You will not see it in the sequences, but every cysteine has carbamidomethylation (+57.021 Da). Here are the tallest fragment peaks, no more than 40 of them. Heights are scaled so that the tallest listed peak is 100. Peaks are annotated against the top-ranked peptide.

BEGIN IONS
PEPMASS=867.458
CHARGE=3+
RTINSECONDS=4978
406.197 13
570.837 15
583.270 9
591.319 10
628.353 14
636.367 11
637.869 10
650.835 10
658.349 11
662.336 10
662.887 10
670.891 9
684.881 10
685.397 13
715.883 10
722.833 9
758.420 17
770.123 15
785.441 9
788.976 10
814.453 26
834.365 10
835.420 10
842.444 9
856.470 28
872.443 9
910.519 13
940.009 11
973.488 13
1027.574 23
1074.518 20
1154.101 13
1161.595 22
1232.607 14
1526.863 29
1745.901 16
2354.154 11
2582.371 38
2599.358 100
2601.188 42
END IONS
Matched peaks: 570.837 [b11^2], 628.353 [b12^2], 684.881 [b13^2], 814.453 [b16^2], 872.443 [y16^2], 973.488 [y8], 1027.574 [b10], 1074.518 [y9], 1154.101 [b22^2], 1232.607 [y11], 1526.863 [b15]
Peptide candidates:
  KKEDVGTVIGIDLGTTYSCVGIFK [good]
Mods: only the fixed ones
Formula: C116H190N28O37S
Monoisotopic mass: 2599.3567 Da
Intensity explained: 27%
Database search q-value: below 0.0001
Measured neutral mass: 2599.352 Da

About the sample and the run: The sample was obtained from Adineta vaga. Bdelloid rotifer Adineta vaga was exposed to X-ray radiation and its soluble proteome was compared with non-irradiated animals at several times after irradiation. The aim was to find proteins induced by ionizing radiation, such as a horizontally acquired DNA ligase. The protease here was trypsin. The mass spectrometer used for acquisition was timsTOF Pro.